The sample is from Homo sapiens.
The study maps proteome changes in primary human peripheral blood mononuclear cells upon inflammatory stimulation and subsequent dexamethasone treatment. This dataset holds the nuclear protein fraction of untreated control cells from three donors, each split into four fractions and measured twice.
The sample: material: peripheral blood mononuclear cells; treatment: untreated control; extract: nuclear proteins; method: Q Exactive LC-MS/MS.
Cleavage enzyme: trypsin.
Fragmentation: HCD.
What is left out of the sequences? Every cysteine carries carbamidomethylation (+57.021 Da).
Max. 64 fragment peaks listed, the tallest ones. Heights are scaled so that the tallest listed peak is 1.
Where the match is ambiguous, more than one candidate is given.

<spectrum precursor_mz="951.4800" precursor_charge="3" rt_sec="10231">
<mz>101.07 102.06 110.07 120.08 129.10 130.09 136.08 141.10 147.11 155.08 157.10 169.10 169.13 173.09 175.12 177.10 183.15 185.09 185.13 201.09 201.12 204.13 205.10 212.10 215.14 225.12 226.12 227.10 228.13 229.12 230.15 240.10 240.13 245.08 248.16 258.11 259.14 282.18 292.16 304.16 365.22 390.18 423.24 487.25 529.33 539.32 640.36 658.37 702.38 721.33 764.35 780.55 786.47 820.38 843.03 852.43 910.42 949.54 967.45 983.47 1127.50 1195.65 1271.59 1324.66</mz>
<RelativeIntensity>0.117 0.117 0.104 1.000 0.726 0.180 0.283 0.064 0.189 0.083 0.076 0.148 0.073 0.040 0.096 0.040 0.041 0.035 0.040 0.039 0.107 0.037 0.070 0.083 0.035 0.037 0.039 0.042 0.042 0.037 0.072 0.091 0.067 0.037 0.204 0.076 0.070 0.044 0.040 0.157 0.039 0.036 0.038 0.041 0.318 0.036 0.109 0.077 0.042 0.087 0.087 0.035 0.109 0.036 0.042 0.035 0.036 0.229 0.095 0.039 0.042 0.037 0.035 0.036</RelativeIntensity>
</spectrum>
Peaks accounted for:
| m/z | ion |
|---|---|
| 120.08 | imm F |
| 129.10 | a2 |
| 529.33 | y5 |
| 136.08 | imm Y |
| 949.54 | y8 |
| 248.16 | y2 |
| 147.11 | y1 |
| 130.09 | y1-17 |
| 304.16 | b3 |
| 169.10 | internal-PA |
| 101.07 | imm Q |
| 102.06 | imm E |
| 640.36 | y6-18 |
| 786.47 | y7 |
| 201.12 | internal-DL-28 |
| 240.10 | internal-EQ-18 |
| 764.35 | b14(2+) |
| 658.37 | y6 |
| 157.10 | b2 |
| 258.11 | internal-EQ |
| 230.15 | y2-18 |
| 205.10 | internal-GF |
| 141.10 | internal-PA-28 |
| 282.18 | internal-PAI |
| 227.10 | internal-EP |
| 177.10 | internal-GF-28 |
| 292.16 | internal-YK |
| 185.13 | internal-AI |
| 245.08 | internal-DE |
| 229.12 | internal-DL |
| 852.43 | b8-18 |
| 215.14 | internal-IT |
Potential peptides:
- VGFFGSKFGDLDEQEFVYKEPAITK picked at isotope +1: highly likely
Mods: none | Chemical formula: C134H195N29O40 | Protein: Dedicator of cytokinesis protein 8 (DOCK8, Q8NF50) | Position in protein: 1797-1821 | Protein's organism: Homo sapiens | Precursor neutral mass: 2851.418 Da (M+1 peak) | Order not fixed by the main ion series: V1-G2, F4-Q14, E15-V17, P21-I23